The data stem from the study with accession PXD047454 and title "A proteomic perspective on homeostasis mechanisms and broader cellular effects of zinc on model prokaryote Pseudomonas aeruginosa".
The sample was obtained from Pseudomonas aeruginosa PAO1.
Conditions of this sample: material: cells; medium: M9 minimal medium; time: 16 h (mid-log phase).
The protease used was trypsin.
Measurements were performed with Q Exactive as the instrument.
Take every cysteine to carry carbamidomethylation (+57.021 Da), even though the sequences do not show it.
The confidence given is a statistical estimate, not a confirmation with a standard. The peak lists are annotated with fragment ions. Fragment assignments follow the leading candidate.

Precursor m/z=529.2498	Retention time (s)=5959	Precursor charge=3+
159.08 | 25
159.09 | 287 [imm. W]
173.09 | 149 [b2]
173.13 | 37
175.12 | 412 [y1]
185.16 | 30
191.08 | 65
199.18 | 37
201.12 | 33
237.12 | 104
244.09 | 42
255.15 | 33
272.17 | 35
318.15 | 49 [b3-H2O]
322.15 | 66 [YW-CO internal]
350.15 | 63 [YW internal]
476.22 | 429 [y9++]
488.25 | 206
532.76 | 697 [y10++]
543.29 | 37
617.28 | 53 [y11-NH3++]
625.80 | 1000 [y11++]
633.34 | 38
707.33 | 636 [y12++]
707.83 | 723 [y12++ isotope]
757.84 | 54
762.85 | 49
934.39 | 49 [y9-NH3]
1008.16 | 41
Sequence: ATYWLGQGAQPSER + a sodium ion in place of a proton (+21.982 Da) (site open) 40%
Neutral mass: 1584.728 Da